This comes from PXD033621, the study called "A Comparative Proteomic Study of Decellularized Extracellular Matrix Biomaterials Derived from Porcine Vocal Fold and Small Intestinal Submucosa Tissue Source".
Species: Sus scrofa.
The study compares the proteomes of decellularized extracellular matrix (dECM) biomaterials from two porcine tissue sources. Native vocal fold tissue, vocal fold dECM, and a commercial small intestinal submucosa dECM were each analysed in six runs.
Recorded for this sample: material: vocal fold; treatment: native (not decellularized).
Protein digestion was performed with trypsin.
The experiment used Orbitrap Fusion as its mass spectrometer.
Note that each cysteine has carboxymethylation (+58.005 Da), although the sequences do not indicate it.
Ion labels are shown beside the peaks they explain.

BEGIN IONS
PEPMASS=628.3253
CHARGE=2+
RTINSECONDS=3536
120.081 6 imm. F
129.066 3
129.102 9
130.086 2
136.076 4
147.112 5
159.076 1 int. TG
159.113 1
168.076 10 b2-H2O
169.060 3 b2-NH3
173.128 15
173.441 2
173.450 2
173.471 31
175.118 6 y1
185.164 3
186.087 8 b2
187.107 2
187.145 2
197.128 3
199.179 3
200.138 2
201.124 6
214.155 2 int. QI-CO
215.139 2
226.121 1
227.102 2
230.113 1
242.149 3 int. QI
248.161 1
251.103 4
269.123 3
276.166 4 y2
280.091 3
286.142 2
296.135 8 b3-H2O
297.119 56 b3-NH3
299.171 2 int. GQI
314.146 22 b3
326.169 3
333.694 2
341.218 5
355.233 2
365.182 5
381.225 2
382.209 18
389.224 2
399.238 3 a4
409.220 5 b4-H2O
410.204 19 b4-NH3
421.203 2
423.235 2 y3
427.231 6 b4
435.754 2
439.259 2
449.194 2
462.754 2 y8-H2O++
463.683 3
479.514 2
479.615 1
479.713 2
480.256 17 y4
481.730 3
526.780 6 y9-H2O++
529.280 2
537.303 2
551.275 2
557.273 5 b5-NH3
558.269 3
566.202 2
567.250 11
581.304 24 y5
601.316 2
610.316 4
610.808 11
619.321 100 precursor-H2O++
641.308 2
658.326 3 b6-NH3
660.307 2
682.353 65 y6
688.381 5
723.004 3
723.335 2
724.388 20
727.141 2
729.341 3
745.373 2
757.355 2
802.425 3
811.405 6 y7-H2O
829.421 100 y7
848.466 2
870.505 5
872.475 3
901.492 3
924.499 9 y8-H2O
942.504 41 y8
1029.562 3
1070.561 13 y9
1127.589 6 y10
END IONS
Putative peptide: QGQIFTTGFTR
Chance of being right: 99%
Modifications: none; Molecular formula: C56H86N16O17; Calculated mass: 1254.6357 Da; Mass error: +0.3 ppm; Explained intensity: 68%